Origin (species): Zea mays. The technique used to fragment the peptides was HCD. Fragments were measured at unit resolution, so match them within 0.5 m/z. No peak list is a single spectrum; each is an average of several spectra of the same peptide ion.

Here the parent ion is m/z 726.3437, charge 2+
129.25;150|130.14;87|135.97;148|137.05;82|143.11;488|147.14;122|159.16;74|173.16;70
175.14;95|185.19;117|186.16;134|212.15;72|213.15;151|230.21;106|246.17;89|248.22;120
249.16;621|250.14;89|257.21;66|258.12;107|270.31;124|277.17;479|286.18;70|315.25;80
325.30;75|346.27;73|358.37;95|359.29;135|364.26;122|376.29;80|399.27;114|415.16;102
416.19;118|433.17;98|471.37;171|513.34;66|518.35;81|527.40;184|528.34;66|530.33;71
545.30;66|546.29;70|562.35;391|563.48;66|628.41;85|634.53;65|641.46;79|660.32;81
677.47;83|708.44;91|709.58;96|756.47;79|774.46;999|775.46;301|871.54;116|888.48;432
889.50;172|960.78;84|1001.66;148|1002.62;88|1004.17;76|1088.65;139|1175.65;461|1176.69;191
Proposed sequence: FESSLNPDWQTK
Conf.: secure
Alternative assignments: -
Formula: C65H94N16O22
Calculated mass: 1450.6729 Da
Intensity explained: 58%
Peak annotations:
129.25;150 <y1-H2O>|130.14;87 <?>|135.97;148 <?>|137.05;82 <?>|143.11;488 <?>|147.14;122 <y1>|159.16;74 <imm W>|173.16;70 <?>
175.14;95 <?>|185.19;117 <?>|186.16;134 <?>|212.15;72 <?>|213.15;151 <?>|230.21;106 <y2-H2O>|246.17;89 <?>|248.22;120 <y2>
249.16;621 <a2>|250.14;89 <?>|257.21;66 <?>|258.12;107 <?>|270.31;124 <?>|277.17;479 <b2>|286.18;70 <?>|315.25;80 <?>
325.30;75 <?>|346.27;73 <b3-H2O>|358.37;95 <y3-H2O>|359.29;135 <y3-NH3>|364.26;122 <b3>|376.29;80 <y3>|399.27;114 <?>|415.16;102 <?>
416.19;118 <?>|433.17;98 <b4-H2O>|471.37;171 <?>|513.34;66 <?>|518.35;81 <?>|527.40;184 <?>|528.34;66 <?>|530.33;71 <?>
545.30;66 <y4-NH3>|546.29;70 <b5-H2O>|562.35;391 <y4>|563.48;66 <y4 isotope>|628.41;85 <?>|634.53;65 <?>|641.46;79 <?>|660.32;81 <b6-H2O or y5-NH3>
677.47;83 <y5>|708.44;91 <?>|709.58;96 <?>|756.47;79 <y6-H2O>|774.46;999 <y6>|775.46;301 <?>|871.54;116 <?>|888.48;432 <y7>
889.50;172 <y7 isotope>|960.78;84 <?>|1001.66;148 <y8>|1002.62;88 <y8 isotope>|1004.17;76 <?>|1088.65;139 <y9>|1175.65;461 <y10>|1176.69;191 <y10 isotope>